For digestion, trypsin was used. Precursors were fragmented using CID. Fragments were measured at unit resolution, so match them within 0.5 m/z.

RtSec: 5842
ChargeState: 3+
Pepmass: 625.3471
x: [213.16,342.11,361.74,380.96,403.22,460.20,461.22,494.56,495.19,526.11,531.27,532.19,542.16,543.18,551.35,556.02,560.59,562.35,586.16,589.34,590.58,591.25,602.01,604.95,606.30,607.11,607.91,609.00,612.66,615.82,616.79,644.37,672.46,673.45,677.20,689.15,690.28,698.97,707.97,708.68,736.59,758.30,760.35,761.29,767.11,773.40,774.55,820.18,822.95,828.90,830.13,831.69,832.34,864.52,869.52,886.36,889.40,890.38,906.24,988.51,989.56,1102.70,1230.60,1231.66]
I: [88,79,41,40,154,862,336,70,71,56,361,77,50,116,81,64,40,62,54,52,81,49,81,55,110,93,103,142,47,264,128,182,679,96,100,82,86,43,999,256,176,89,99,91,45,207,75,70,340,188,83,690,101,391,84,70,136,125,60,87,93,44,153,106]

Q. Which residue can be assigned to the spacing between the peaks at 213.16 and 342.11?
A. Taking the difference yields 128.95, in agreement with glutamate (E), residue mass 129.04.

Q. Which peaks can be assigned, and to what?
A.
- 707.97: b13++
- 460.20: y5
- 831.69: y16++
- 672.46: b12++
- 864.52: b17++
- 531.27: y6
- 461.22: y5 iso1
- 615.82: b11++
- 773.40: y8
- 828.90: b16++
- 644.37: y7
- 736.59: b14++
- 403.22: y4
- 1230.60: b11
- 889.40: b8
- 1231.66: b11 iso1
- 760.35: b7
- 213.16: b2
- 988.51: b9
- 551.35: b10++
- 342.11: b3
- 532.19: y6 iso1
- 774.55: y8 iso1
- 886.36: y9
- 767.11: y15++
- 698.97: b13-H2O++

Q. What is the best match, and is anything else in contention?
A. VLEYLAAEVLELAGNAAK
Chance of being right: 99%
Other candidates: -

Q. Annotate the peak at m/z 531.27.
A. The signal at m/z 531.27 is annotated y6: the last 6 residues (AGNAAK), charge 1+.